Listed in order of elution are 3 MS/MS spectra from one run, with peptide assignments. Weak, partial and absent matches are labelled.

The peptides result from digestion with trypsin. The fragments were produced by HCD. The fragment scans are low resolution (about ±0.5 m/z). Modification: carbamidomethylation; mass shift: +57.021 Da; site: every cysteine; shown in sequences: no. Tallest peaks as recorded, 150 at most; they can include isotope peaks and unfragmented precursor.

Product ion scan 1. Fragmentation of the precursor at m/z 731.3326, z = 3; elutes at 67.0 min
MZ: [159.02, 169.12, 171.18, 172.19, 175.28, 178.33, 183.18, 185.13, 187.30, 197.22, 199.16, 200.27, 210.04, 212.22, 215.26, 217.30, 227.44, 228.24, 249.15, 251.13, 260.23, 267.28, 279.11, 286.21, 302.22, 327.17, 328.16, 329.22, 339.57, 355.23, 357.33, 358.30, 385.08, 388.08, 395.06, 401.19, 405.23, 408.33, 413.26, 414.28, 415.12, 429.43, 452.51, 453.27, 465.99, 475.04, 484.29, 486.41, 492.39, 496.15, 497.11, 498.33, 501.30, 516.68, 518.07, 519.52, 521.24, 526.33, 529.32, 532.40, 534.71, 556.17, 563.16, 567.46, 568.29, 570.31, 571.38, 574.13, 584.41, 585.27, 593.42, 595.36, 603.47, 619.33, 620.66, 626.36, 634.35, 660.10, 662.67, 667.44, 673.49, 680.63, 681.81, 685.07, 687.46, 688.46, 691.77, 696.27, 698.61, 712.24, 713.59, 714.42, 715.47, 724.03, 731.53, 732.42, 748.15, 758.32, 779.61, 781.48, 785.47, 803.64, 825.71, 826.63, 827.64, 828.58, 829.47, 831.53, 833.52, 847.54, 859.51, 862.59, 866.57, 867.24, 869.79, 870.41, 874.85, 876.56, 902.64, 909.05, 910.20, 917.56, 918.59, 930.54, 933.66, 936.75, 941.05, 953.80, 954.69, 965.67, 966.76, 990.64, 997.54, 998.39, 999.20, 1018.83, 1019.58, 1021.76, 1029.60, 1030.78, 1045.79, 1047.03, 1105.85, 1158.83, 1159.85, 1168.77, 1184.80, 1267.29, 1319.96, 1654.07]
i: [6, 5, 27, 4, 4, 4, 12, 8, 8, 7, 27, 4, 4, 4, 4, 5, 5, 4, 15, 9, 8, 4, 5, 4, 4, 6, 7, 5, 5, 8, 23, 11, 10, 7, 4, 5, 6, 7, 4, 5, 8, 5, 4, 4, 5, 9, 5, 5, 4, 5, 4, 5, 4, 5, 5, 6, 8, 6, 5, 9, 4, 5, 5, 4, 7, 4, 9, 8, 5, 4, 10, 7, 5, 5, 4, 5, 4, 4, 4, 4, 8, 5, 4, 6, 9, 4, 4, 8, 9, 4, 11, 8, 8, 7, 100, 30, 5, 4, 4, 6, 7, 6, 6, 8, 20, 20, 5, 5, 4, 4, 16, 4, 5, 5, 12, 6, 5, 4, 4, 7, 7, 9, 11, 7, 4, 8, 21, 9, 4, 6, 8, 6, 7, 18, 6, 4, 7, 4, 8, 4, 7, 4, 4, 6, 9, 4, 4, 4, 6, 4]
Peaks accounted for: none
Best candidate: no confident match

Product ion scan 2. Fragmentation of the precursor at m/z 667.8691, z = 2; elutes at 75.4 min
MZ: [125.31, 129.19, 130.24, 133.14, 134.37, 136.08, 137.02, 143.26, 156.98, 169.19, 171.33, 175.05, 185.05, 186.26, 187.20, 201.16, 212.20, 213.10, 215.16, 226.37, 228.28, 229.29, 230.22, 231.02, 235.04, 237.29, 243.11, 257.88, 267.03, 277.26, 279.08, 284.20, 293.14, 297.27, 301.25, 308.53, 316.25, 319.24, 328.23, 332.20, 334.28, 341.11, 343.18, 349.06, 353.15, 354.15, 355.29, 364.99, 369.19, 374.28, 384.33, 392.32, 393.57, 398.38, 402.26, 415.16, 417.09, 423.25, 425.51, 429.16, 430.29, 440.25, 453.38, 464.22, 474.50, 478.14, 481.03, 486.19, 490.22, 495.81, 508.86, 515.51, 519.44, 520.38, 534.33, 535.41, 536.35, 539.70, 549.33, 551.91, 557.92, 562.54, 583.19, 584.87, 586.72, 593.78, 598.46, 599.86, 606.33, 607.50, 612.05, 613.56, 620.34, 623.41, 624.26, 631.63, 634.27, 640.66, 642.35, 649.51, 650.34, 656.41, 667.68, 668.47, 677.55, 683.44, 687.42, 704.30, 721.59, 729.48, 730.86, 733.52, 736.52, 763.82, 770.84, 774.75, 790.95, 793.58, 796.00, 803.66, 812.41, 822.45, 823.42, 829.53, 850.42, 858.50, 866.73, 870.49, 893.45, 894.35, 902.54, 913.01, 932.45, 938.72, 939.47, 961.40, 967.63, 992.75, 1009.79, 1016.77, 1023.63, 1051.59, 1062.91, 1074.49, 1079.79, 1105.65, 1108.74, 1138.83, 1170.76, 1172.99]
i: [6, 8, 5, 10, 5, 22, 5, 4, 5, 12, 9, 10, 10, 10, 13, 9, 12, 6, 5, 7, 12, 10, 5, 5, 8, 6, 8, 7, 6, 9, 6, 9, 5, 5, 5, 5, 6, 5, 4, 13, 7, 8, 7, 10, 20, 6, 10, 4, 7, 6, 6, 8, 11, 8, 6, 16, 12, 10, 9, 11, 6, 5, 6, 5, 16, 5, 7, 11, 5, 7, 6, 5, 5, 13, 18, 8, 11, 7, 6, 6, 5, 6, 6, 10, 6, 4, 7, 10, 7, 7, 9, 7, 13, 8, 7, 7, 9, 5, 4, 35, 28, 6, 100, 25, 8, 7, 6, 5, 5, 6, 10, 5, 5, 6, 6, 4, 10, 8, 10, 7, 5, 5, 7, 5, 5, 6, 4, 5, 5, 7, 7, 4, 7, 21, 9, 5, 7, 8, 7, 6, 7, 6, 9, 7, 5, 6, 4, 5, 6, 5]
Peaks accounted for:
y5	649.51
immonium Y	136.08
y8	938.72
y4	534.33
b2	171.33
b3	284.20
y4 isotope	535.41
y9	1051.59
a2	143.26
Best candidate: LGLLSTTDPVYR (65%); else other (35%)

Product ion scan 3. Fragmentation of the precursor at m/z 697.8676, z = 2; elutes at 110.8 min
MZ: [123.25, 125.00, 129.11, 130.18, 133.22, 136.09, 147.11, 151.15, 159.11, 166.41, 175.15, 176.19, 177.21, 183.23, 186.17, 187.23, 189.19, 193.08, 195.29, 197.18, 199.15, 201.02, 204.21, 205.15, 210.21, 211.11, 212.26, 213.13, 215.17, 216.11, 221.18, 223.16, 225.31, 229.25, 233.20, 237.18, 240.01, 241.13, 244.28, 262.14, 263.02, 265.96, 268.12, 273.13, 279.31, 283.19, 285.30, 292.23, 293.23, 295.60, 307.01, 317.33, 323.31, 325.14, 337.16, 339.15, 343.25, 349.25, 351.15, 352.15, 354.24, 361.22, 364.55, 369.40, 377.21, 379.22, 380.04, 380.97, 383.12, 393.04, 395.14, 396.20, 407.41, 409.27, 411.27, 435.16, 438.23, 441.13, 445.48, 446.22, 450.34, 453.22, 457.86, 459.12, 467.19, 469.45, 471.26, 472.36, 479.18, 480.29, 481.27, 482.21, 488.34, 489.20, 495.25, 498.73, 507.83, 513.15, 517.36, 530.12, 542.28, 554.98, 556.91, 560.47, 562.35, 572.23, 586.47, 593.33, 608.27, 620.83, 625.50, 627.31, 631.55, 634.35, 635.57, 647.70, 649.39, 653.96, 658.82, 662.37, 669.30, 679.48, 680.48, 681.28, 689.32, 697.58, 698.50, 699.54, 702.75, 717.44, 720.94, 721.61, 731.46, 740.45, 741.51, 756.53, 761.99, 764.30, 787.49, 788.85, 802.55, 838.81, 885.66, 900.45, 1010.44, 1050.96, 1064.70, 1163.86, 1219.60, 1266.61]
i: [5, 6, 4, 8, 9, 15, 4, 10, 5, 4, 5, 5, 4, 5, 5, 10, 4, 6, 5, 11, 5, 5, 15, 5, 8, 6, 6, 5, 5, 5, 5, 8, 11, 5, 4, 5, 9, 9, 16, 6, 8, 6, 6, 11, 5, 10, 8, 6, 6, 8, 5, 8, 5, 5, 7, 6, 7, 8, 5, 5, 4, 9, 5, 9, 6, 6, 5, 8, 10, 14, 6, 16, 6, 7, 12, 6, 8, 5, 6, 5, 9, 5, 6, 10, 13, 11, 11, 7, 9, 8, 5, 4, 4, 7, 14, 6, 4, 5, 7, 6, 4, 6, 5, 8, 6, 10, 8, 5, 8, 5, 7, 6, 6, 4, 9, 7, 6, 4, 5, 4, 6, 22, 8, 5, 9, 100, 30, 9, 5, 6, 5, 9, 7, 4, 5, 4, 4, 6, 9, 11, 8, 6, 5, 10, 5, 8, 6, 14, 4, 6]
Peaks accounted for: none
Best candidate: no confident match